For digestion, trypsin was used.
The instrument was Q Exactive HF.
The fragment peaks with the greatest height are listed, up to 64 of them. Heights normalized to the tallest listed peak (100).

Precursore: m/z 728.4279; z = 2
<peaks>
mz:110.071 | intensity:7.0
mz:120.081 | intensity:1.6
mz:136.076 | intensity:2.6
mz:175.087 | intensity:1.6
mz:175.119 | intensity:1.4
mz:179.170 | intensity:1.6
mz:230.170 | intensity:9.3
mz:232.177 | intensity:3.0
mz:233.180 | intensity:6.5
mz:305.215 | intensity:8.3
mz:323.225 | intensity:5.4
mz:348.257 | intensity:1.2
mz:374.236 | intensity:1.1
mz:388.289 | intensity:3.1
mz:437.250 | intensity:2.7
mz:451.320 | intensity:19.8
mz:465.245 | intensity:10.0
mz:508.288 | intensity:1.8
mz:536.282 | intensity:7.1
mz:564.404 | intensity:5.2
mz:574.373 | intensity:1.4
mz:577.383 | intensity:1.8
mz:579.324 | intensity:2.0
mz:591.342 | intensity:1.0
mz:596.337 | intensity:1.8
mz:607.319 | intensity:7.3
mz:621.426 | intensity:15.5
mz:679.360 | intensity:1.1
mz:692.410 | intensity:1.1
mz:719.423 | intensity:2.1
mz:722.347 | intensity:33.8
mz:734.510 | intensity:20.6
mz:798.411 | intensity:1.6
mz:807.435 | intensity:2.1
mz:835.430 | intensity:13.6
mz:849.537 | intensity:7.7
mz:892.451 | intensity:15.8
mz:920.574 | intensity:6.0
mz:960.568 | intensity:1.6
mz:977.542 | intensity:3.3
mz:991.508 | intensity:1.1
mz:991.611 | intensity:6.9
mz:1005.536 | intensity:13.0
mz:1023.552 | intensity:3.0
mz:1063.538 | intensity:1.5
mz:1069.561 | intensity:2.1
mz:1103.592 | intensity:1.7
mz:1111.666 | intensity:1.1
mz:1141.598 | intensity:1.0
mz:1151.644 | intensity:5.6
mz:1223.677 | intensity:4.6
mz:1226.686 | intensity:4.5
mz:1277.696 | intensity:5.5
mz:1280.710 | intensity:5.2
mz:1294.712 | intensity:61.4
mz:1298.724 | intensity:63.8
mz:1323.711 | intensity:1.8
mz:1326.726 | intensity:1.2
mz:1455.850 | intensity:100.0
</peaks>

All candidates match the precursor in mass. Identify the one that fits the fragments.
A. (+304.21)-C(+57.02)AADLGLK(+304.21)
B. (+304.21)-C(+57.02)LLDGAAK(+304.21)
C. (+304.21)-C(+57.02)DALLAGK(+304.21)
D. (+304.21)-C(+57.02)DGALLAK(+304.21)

A, namely (+304.21)-C(+57.02)AADLGLK(+304.21). Ion matches (b and y): 14 for A, 4 for B, 4 for C and 4 for D.

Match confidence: near certain, 99%
Assigned peaks: intact tag 305.215, a1 437.250, y1 451.320, b1 465.245, a2 508.288, b2 536.282, y2 564.404, a3 579.324, b3 607.319, y3 621.426, precursor-H2O 2+ 719.423, b4 722.347, y4 734.510, a5 807.435, b5 835.430, y5 849.537, b6 892.451, y6 920.574, a7 977.542, y7 991.611, b7 1005.536, precursor 1455.850